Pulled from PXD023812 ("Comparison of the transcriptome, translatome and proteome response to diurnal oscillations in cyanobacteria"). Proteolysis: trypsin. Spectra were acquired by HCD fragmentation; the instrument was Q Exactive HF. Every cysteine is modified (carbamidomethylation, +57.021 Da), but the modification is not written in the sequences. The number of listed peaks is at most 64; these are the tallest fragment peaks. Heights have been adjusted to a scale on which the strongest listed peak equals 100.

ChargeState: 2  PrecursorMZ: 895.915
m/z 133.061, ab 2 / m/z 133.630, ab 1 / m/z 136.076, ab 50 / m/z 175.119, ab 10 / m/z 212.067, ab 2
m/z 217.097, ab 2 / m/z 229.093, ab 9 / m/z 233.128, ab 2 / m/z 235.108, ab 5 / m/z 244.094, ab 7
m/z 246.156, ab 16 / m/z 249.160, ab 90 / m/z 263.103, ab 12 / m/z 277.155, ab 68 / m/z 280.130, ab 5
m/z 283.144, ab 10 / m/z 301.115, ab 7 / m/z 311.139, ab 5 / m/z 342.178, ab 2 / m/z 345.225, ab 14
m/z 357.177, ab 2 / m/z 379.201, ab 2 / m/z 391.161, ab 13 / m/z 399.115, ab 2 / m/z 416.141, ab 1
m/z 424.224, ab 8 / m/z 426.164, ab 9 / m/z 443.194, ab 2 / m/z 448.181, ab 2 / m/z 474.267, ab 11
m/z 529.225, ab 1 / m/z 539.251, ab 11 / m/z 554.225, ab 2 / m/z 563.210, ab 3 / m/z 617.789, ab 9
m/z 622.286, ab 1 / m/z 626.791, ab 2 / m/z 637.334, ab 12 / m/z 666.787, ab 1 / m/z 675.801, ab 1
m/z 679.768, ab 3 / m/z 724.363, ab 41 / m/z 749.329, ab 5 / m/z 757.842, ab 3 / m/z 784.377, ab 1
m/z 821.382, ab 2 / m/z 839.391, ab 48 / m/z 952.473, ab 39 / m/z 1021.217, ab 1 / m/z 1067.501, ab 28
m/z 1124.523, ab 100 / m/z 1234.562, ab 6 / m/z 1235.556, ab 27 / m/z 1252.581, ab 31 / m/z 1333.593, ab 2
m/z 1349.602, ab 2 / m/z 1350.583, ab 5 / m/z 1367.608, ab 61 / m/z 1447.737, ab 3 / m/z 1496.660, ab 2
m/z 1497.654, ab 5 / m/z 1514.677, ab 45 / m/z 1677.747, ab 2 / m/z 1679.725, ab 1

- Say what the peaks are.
  175.119	y1 +R
246.156	y2 +A
345.225	y3 +V
474.267	y4 +E
637.334	y5 +Y
724.363	y6 +S
839.391	y7 +D
952.473	y8 +L
1067.501	y9 +D
1124.523	y10 +G
1252.581	y11 +Q
626.791	y11++
1367.608	y12 +D
1514.677	y13 +F
757.842	y13++
1677.747	y14 +Y
277.155	b2 +LY
424.224	b3 +F
539.251	b4 +D
821.382	y7-H2O
1234.562	y11-H2O
1235.556	y11-NH3
617.789	y11-H2O++
1349.602	y12-H2O
1350.583	y12-NH3
675.801	y12-NH3++
1496.660	y13-H2O
1497.654	y13-NH3
749.329	y13-NH3++
249.160	a2
235.108	internal FD-CO
244.094	internal DQ
263.103	internal FD
283.144	internal YF-CO
301.115	internal DQG
311.139	internal YF
391.161	internal FDQ
416.141	internal DQGD
426.164	internal YFD
448.181	internal FDQG
554.225	internal YFDQ
136.076	imm. Y

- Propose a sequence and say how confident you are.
  LYFDQGDLDSYEVAR (firm)

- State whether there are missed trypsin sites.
  The peptide contains none.

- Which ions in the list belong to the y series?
  y1, y2, y3, y4, y5, y6, y7, y8, y9, y10, y11, y12, y13 and y14.

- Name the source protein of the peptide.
  Slr0151 protein (slr0151, P74450), residues 248 to 262.